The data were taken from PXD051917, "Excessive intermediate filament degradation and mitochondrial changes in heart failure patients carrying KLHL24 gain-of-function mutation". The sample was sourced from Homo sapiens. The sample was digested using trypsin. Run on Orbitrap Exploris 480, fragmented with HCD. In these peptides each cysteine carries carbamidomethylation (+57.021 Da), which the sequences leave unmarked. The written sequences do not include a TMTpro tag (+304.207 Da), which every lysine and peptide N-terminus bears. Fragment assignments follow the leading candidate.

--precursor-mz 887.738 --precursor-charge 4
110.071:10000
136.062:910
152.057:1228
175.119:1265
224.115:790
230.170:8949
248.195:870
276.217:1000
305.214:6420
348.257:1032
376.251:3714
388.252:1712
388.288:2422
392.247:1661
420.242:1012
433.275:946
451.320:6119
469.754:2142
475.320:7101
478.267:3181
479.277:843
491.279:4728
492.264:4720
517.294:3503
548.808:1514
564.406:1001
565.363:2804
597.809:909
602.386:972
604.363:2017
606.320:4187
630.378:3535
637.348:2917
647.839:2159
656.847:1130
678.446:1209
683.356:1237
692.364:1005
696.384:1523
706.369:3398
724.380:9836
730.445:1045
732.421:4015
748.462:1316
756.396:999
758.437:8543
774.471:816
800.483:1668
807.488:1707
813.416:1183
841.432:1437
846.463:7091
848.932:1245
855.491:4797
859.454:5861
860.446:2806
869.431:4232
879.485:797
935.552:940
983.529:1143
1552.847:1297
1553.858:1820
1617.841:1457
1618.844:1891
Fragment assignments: 110.07 is imm(H); 305.21 is tag ion; 348.26 is a1; 376.25 is b1; 451.32 is y1; 491.28 is b2; 492.26 is b6^2; 548.81 is b7^2; 565.36 is y2; 597.81 is b8-NH3^2; 604.36 is b3; 606.32 is b8^2; 647.84 is b9-H2O^2; 656.85 is b9^2; 678.45 is y3; 683.36 is b10-H2O^2; 692.36 is b10^2; 732.42 is b4; 748.46 is y7^2; 756.40 is b11^2; 807.49 is y4; 813.42 is b12^2; 846.46 is b5; 848.93 is b13^2; 935.55 is y5; 983.53 is b6
Likeliest peptide: ADLQNHLDTAQNALQDKQQELNK
Chance of being right: 99%
Elemental formula: C133[13C]21H254N38[15N]6O50 | Share of listed intensity explained: 42% | From protein: Early endosome antigen 1 (EEA1, Q15075) | Location: 663-685 | Organism: Homo sapiens | Measured neutral mass: 3546.923 Da